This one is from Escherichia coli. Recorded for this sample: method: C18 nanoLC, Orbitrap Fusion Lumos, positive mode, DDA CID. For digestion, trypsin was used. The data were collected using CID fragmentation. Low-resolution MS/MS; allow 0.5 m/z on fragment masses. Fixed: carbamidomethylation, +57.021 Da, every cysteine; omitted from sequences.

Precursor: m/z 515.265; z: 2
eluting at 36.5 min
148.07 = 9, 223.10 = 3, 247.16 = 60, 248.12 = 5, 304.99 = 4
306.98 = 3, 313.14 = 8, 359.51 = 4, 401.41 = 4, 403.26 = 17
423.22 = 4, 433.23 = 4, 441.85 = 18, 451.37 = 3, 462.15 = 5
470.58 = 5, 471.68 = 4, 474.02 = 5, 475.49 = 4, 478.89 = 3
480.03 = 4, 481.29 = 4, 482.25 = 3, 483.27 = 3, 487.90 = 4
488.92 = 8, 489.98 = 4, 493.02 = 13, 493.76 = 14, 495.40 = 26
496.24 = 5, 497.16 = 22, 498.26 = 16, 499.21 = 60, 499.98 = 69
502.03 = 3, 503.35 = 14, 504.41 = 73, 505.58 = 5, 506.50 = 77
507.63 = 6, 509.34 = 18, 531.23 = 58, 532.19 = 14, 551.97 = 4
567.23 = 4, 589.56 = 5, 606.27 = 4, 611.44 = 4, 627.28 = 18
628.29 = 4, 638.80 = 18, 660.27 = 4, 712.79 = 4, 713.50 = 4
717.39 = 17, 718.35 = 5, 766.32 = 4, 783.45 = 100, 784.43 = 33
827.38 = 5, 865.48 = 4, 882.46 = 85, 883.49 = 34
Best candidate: ALQGEQGVVE
Probability correct: 99%
Modified residues: none | Intensity explained: 59% | Bond coverage: 6 of 9 | Source protein: Malate dehydrogenase (mdh, P61891) | Organism: Escherichia coli | Measured neutral mass: 1028.515 Da | Order not fixed by the main ion series: A1-Q3, G7-V8
Annotation: y(1) = 148.07; y(2) = 247.16; b(3) = 313.14; y(4) = 403.26; b(5)-H2O = 481.29; b(5) = 499.21; prec-H2O 2+ = 506.50; y(5) = 531.23; y(5) iso1 = 532.19; b(6) = 627.28; b(6) iso1 = 628.29; y(6) = 660.27; y(7) = 717.39; y(7) iso1 = 718.35; b(8)-NH3 = 766.32; b(8) = 783.45; b(8) iso1 = 784.43; y(8)-H2O = 827.38; b(9)-NH3 = 865.48; b(9) = 882.46; b(9) iso1 = 883.49